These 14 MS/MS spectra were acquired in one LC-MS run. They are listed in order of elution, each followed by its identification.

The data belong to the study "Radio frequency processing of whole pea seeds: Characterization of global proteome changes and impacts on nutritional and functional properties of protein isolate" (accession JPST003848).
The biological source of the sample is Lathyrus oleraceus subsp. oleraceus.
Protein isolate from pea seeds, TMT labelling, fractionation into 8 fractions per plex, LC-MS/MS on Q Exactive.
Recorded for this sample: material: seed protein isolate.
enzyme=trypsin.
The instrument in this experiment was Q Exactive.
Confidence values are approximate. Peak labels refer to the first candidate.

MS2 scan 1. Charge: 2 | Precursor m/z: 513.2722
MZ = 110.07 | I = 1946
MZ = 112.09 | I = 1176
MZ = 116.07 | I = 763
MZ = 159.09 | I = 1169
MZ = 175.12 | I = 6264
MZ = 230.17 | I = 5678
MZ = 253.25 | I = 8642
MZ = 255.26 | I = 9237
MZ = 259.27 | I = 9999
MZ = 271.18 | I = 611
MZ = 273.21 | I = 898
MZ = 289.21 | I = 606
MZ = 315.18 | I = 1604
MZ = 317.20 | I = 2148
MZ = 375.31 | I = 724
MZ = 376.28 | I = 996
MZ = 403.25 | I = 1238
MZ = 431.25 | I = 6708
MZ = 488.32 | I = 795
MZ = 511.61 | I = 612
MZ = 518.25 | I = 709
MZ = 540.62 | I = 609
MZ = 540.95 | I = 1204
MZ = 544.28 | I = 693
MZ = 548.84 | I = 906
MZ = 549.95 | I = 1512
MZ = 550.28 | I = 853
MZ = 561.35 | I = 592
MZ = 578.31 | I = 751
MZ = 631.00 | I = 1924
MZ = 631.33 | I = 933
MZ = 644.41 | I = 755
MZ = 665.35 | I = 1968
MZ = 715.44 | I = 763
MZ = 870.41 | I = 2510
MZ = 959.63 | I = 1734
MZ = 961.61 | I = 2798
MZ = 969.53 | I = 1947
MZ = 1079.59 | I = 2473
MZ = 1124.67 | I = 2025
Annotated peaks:
175.12: y1 +R
317.20: b1 +[TMT6plex]-S
665.35: b5
289.21: a1
112.09: immonium R-NH3
159.09: immonium W
230.17: tag ion
Sequence: [TMT6plex]-SFSGGWR, 90%

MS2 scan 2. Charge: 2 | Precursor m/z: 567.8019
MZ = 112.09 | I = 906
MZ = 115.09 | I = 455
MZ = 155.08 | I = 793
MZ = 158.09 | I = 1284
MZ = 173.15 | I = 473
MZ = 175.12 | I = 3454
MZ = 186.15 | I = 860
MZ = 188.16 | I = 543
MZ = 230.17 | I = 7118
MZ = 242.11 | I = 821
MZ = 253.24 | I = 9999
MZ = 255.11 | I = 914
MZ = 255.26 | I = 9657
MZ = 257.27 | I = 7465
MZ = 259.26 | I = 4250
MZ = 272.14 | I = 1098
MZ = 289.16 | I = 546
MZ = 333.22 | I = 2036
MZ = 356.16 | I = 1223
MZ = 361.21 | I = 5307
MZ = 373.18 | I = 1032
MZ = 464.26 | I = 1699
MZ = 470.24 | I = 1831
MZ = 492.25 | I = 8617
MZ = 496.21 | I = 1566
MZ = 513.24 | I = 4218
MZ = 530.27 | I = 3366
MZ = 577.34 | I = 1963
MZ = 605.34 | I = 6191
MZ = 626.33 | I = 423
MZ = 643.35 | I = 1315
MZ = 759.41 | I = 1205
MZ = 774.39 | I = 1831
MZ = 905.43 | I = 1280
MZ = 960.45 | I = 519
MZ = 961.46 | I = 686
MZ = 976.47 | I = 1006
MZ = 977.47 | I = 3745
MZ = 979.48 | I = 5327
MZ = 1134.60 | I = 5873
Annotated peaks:
175.12: y1 +R
289.16: y2 +N
530.27: y5 +PGS
643.35: y6 +L
774.39: y7 +M
361.21: b1 +[TMT6plex]-M
492.25: b2 +M
605.34: b3 +L
759.41: b5 +PG
158.09: y1-NH3
272.14: y2-NH3
513.24: y5-NH3
626.33: y6-NH3
333.22: a1
464.26: a2
577.34: a3
1134.60: precursor
242.11: internal PGS
356.16: internal PGSN
112.09: immonium R-NH3
230.17: tag ion
Sequence: [TMT6plex]-MMLPGSNR, 99%

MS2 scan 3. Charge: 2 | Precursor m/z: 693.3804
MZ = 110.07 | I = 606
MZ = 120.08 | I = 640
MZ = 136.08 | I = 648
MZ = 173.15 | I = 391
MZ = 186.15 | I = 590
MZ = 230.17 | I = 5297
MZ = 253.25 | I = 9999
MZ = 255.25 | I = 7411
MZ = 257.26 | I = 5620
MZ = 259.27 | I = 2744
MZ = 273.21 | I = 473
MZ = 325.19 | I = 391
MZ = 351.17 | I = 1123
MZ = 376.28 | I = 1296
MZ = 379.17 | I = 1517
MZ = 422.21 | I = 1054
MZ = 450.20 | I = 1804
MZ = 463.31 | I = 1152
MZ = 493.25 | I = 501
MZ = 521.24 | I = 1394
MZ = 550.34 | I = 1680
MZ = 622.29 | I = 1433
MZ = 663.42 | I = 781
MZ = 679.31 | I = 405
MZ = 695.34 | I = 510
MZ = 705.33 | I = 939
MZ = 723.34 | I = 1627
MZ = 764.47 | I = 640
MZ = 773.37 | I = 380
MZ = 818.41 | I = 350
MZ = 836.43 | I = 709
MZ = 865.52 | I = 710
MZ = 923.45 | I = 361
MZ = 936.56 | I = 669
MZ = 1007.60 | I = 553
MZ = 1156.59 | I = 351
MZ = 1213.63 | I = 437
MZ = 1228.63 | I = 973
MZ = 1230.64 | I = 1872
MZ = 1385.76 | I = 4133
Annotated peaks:
376.28: y1 +K[+229.1629]
463.31: y2 +S
550.34: y3 +S
663.42: y4 +L
764.47: y5 +T
865.52: y6 +T
936.56: y7 +A
1007.60: y8 +A
379.17: b1 +[+229.1629]-C[+45.9877]
450.20: b2 +A
521.24: b3 +A
622.29: b4 +T
723.34: b5 +T
836.43: b6 +L
923.45: b7 +S
705.33: b5-H2O
818.41: b6-H2O
351.17: a1
422.21: a2
493.25: a3
695.34: a5
1385.76: precursor
230.17: tag ion
Sequence: [+229.1629]-C[+45.9877]AATTLSSK[+229.1629], 90%

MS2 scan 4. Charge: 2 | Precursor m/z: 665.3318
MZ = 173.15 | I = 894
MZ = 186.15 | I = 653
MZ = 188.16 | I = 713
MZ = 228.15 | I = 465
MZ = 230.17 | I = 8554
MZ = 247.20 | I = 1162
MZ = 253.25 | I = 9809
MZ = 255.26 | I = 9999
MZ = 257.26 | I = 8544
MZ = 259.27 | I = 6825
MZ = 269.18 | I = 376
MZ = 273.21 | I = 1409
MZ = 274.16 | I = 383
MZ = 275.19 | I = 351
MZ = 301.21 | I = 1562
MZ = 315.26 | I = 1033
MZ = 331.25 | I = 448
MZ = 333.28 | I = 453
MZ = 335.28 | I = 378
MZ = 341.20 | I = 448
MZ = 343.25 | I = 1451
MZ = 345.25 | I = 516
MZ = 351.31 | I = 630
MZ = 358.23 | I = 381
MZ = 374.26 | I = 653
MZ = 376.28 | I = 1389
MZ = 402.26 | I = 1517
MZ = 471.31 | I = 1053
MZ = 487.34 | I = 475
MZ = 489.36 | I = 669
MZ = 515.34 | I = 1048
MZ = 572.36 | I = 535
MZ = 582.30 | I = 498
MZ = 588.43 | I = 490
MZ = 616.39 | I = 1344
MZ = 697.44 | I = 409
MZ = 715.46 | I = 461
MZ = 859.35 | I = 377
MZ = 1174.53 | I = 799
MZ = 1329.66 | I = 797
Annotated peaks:
376.28: y1 +K[+229.1629]
582.30: y3 +GC[+45.9877]
859.35: y5 +C[+45.9877]Q
343.25: b1 +[+229.1629]-L
471.31: b2 +Q
315.26: a1
1329.66: precursor
230.17: tag ion
Sequence: [+229.1629]-LQC[+45.9877]QGC[+45.9877]K[+229.1629], 90%

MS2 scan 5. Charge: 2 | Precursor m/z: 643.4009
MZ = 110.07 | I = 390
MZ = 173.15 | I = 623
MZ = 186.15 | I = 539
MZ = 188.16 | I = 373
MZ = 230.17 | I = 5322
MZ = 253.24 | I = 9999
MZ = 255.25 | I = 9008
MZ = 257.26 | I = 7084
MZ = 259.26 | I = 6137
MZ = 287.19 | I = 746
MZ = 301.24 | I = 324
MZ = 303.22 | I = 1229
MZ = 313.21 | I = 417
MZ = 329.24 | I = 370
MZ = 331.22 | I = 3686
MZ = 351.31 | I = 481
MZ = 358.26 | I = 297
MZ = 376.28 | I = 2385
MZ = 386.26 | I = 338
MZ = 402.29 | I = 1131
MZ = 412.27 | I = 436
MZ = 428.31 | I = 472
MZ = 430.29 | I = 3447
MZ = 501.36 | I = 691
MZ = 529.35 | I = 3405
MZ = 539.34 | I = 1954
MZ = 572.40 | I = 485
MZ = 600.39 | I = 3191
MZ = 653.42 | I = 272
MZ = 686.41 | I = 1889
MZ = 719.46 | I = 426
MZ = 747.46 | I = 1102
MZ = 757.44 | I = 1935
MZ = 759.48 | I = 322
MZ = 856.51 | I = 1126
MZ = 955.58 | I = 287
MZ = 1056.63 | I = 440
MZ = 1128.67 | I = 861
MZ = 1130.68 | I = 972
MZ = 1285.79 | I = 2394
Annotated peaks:
376.28: y1 +K[TMT6plex]
539.34: y2 +Y
686.41: y3 +F
757.44: y4 +A
856.51: y5 +V
955.58: y6 +V
331.22: b1 +[TMT6plex]-T
430.29: b2 +V
529.35: b3 +V
600.39: b4 +A
747.46: b5 +F
358.26: y1-H2O
412.27: b2-H2O
303.22: a1
402.29: a2
501.36: a3
572.40: a4
719.46: a5
1285.79: precursor
230.17: tag ion
Sequence: [TMT6plex]-TVVAFYK[TMT6plex], 99%

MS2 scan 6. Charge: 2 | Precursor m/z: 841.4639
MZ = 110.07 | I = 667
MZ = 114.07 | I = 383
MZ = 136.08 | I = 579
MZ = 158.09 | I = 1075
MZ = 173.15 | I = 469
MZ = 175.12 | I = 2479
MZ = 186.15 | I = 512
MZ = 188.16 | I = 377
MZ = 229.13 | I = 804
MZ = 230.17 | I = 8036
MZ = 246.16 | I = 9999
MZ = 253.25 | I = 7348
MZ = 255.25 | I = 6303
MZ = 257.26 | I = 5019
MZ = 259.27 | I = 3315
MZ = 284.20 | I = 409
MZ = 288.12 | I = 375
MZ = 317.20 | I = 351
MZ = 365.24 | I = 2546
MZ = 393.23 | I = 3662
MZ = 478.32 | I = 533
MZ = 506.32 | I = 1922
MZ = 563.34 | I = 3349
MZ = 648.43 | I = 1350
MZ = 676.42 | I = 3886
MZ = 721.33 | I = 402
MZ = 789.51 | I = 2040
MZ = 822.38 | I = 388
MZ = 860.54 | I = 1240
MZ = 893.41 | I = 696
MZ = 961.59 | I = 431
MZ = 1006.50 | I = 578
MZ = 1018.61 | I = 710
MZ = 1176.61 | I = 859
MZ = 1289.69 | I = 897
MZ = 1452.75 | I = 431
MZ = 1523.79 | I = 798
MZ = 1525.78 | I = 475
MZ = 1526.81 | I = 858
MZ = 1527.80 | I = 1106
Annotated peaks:
175.12: y1 +R
246.16: y2 +A
721.33: y7
822.38: y8 +T
893.41: y9 +A
1006.50: y10 +L
1176.61: y12 +GL
1289.69: y13 +L
393.23: b1 +[TMT6plex]-Y
506.32: b2 +L
563.34: b3 +G
676.42: b4 +L
789.51: b5 +L
860.54: b6 +A
961.59: b7 +T
1018.61: b8 +G
158.09: y1-NH3
229.13: y2-NH3
365.24: a1
478.32: a2
648.43: a4
284.20: internal LGL
288.12: internal TAD
136.08: immonium Y
230.17: tag ion
Sequence: [TMT6plex]-YLGLLATGMTADAR, 99%

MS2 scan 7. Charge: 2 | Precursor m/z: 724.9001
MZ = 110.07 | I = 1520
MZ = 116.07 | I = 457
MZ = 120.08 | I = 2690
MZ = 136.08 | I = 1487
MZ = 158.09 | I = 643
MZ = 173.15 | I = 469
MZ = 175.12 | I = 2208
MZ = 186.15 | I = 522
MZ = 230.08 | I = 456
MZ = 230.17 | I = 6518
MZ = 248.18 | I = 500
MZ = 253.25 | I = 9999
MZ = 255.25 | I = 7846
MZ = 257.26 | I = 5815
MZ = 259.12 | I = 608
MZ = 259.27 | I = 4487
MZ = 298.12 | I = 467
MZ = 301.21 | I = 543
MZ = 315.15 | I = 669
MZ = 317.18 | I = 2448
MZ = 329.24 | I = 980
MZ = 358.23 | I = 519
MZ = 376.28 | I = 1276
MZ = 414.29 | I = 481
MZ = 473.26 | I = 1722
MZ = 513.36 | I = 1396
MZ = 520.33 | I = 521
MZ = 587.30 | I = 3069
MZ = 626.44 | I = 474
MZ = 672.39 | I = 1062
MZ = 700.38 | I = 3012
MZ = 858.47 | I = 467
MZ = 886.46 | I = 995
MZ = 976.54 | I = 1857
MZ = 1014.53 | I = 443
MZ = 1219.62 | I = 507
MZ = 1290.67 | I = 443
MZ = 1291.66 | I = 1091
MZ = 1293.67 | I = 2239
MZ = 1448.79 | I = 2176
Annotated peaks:
175.12: y1 +R
976.54: y7
358.23: b1 +[TMT6plex]-Q
473.26: b2 +D
587.30: b3 +N
700.38: b4 +I
886.46: b5 +W
1014.53: b6 +Q
158.09: y1-NH3
672.39: a4
858.47: a5
1448.79: precursor
120.08: immonium F
230.17: tag ion
Sequence: [TMT6plex]-QDNIWQLFR, 99%

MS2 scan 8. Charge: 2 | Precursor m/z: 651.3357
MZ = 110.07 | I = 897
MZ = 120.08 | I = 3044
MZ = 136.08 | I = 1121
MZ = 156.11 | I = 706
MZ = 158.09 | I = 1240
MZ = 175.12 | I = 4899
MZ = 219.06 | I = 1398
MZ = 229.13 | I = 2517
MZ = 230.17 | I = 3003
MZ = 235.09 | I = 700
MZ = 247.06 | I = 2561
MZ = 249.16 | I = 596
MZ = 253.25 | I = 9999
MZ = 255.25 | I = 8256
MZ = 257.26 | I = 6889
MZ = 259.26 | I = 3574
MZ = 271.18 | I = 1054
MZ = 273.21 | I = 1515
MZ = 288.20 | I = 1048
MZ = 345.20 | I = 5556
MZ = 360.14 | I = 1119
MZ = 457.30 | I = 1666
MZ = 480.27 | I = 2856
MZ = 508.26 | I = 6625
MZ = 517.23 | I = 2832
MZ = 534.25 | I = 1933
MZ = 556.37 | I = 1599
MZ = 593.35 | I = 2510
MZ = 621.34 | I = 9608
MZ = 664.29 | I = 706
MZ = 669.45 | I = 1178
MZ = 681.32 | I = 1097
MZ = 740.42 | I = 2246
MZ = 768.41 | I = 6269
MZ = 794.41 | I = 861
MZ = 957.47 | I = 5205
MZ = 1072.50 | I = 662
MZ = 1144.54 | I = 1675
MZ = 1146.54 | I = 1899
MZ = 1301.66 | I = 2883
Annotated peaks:
175.12: y1 +R
288.20: y2 +L
534.25: y4 +PC[+45.9877]
681.32: y5 +F
794.41: y6 +L
957.47: y7 +Y
345.20: b1 +[+229.1629]-D
508.26: b2 +Y
621.34: b3 +L
768.41: b4 +F
158.09: y1-NH3
271.18: y2-NH3
517.23: y4-NH3
664.29: y5-NH3
480.27: a2
593.35: a3
740.42: a4
1301.66: precursor
219.06: internal PC[+45.9877]-CO
247.06: internal PC[+45.9877]
360.14: internal PC[+45.9877]L
120.08: immonium F
136.08: immonium Y
230.17: tag ion
Sequence: [+229.1629]-DYLFPC[+45.9877]LR, 90%

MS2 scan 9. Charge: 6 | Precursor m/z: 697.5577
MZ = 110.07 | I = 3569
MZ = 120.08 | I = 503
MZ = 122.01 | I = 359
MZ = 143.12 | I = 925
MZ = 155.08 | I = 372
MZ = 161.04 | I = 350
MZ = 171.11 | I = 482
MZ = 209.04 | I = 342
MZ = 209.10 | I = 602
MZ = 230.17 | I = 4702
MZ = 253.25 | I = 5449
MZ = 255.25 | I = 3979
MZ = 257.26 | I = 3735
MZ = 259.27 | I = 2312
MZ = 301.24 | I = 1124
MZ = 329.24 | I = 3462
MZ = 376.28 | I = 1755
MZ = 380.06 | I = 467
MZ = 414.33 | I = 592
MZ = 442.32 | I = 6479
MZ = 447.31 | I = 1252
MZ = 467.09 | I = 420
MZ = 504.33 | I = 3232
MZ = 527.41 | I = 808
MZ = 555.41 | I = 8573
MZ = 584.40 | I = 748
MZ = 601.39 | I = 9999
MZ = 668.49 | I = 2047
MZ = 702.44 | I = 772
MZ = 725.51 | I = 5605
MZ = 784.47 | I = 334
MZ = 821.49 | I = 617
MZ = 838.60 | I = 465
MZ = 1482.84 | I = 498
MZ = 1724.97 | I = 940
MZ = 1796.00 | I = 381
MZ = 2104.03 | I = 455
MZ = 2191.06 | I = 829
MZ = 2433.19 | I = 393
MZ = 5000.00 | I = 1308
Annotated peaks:
376.28: y1 +K[+229.1629]
447.31: y2 +A
504.33: y3 +G
601.39: y4 +P
702.44: y5 +T
329.24: b1 +[+229.1629]-V
442.32: b2 +L
555.41: b3 +L
668.49: b4 +L
725.51: b5 +G
838.60: b6 +L
821.49: y6-H2O
301.24: a1
414.33: a2
527.41: a3
143.12: internal LG-CO
155.08: internal PG
171.11: internal LG
209.10: internal AH
380.06: internal C[+45.9877]DD
467.09: internal SC[+45.9877]DD
110.07: immonium H
230.17: tag ion
Sequence: [+229.1629]-VLLLGLSC[+45.9877]DDLESHK[+229.1629]EWIK[+229.1629]DIEAHTPGAK[+229.1629], 90%

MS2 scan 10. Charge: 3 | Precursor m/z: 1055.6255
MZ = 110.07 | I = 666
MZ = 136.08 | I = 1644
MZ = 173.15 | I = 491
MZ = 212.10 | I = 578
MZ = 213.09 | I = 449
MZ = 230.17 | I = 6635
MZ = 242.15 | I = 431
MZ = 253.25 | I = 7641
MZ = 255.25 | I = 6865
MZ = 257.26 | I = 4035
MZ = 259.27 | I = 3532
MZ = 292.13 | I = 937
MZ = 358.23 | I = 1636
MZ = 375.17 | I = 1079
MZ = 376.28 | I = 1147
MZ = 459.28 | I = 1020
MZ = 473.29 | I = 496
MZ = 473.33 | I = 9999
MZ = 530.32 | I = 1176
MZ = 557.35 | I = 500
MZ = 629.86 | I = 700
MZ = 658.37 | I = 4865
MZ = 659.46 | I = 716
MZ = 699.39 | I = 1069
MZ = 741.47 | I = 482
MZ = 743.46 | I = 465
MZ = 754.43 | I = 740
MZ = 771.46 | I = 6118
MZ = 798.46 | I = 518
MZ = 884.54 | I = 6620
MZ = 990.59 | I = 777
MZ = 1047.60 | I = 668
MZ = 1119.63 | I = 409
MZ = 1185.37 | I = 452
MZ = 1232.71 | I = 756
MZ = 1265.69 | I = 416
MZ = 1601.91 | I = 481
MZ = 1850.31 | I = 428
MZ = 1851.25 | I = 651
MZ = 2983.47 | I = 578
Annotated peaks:
376.28: y1 +K[TMT6plex]
473.33: y2 +P
358.23: b1 +[TMT6plex]-Q
459.28: b2 +T
530.32: b3 +A
658.37: b4 +Q
771.46: b5 +L
884.54: b6 +I
1047.60: b7 +Y
754.43: b5-NH3
743.46: a5
213.09: internal DP
242.15: internal QL
292.13: internal YQ
473.29: internal K[TMT6plex]D
136.08: immonium Y
230.17: tag ion
Sequence: [TMT6plex]-QTAQLIYQTALLESGFLLK[TMT6plex]DPK[TMT6plex], 90%

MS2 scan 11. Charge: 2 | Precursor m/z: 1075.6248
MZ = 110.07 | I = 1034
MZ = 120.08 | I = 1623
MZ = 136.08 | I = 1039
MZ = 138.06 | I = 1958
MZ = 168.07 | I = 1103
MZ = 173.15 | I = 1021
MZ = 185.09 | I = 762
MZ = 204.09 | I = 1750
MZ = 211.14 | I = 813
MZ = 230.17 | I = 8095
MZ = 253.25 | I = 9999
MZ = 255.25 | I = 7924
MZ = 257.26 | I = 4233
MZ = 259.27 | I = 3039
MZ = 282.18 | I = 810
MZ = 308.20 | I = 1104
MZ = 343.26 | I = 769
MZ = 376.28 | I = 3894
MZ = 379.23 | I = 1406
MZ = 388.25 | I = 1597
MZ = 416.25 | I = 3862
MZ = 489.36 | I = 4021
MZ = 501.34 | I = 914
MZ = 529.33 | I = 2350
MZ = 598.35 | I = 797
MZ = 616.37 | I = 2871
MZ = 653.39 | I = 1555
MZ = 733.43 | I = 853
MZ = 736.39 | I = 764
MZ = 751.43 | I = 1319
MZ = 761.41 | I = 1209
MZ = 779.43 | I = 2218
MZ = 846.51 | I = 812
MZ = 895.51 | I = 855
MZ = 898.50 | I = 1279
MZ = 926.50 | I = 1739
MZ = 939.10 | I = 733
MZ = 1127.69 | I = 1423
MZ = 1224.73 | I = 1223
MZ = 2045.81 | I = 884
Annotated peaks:
376.28: y1 +K[TMT6plex]
489.36: y2 +L
733.43: y4 +ED
846.51: y5 +I
1127.69: y8 +PLA
1224.73: y9 +P
416.25: b1 +[TMT6plex]-W
529.33: b2 +L
616.37: b3 +S
779.43: b4 +Y
926.50: b5 +F
598.35: b3-H2O
761.41: b4-H2O
388.25: a1
501.34: a2
751.43: a4
898.50: a5
282.18: internal PLA
308.20: internal PPL
379.23: internal PPLA
120.08: immonium F
136.08: immonium Y
230.17: tag ion
Sequence: [TMT6plex]-WLSYFPPLAIEDLK[TMT6plex], 99%

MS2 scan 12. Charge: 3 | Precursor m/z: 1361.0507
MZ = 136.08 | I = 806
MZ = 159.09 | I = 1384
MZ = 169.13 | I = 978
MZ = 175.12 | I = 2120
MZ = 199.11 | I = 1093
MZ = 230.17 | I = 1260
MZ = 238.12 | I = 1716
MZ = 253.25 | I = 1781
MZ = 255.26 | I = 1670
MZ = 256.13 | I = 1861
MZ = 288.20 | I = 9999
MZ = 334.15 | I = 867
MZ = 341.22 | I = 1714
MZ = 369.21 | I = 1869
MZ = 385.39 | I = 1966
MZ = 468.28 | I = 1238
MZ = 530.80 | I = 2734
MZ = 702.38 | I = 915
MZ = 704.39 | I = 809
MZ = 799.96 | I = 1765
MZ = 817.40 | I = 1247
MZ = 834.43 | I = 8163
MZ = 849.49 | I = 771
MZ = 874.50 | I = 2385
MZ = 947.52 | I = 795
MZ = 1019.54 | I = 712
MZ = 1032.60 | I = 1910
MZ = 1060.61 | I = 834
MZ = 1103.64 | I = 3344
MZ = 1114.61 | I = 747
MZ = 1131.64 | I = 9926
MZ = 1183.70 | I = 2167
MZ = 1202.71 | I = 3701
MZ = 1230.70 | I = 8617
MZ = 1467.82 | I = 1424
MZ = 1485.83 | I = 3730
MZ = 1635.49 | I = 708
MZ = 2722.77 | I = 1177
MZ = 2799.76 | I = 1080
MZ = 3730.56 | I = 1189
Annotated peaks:
175.12: y1 +R
288.20: y2 +I
704.39: y6
874.50: y8 +AV
1183.70: y11 +PVI
834.43: b5
947.52: b6 +I
1060.61: b7 +I
530.80: b7++
1131.64: b8 +A
1230.70: b9 +V
1485.83: b12 +PTG
799.96: b13++ +I
849.49: b14++ +V
702.38: b4-NH3
817.40: b5-NH3
1114.61: b8-NH3
1467.82: b12-H2O
1032.60: a7
1103.64: a8
1202.71: a9
199.11: internal PT
238.12: internal PTG-H2O
256.13: internal PTG
334.15: internal FW
369.21: internal AVPT
468.28: internal PTGIV
136.08: immonium Y
159.09: immonium W
230.17: tag ion
Sequence: [TMT6plex]-FREGDIIAVPTGIVFWMYNDQDTPVIAVSLTDIR, 90%

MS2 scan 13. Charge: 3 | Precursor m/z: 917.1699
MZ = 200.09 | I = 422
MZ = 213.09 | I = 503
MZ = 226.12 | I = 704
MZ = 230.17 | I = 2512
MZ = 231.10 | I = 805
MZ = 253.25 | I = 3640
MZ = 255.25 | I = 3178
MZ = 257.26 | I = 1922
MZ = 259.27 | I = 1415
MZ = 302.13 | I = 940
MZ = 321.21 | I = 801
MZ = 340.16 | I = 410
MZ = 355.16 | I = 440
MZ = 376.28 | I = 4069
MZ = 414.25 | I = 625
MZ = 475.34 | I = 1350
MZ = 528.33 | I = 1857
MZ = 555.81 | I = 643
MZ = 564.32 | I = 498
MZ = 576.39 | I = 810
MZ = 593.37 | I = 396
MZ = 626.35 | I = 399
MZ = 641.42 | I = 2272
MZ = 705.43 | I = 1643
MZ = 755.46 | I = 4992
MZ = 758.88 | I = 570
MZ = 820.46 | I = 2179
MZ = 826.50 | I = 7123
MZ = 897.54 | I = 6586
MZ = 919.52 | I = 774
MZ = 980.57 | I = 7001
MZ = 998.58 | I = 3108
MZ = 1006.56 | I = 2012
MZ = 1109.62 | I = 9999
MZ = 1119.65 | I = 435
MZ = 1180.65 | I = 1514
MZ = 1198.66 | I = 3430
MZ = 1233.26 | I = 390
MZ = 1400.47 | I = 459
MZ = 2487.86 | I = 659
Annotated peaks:
376.28: y1 +K[+229.1629]
475.34: y2 +V
576.39: y3 +T
705.43: y4 +E
820.46: y5 +D
919.52: y6 +V
1006.56: y7 +S
1119.65: y8 +L
528.33: b3 +[+229.1629]-INA
641.42: b4 +I
755.46: b5 +N
826.50: b6 +A
897.54: b7 +A
998.58: b8 +T
1198.66: b10 +EA
980.57: b8-H2O
1109.62: b9-H2O
1180.65: b10-H2O
213.09: internal TE-H2O
231.10: internal TE
302.13: internal ATE
230.17: tag ion
Sequence: [+229.1629]-INAINAATEAAC[+45.9877]LVLSVDETVK[+229.1629], 90%

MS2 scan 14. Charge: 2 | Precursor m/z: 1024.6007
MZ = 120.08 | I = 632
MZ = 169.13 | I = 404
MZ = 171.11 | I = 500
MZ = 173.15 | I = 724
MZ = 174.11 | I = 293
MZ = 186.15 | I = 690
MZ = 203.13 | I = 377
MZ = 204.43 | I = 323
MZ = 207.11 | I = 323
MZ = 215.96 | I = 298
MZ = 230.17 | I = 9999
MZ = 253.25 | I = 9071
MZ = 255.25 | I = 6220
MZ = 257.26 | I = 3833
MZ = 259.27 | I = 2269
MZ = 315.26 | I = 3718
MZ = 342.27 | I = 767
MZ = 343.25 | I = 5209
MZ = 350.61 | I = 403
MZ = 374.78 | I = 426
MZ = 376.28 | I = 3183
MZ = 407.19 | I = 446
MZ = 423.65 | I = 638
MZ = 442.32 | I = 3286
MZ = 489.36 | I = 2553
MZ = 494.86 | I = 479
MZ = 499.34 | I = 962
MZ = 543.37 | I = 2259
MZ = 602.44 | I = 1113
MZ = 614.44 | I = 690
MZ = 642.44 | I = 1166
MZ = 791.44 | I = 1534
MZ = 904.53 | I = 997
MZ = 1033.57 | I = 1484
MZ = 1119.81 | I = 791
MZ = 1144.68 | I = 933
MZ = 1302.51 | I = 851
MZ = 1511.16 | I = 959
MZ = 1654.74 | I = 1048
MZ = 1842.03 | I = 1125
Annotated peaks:
376.28: y1 +K[+229.1629]
489.36: y2 +L
602.44: y3 +I
1144.68: y8
343.25: b1 +[+229.1629]-I
442.32: b2 +V
543.37: b3 +T
642.44: b4 +V
791.44: b5 +C[+45.9877]
904.53: b6 +L
1033.57: b7 +E
315.26: a1
614.44: a4
230.17: tag ion
Sequence: [+229.1629]-IVTVC[+45.9877]LEGLENILK[+229.1629], 90%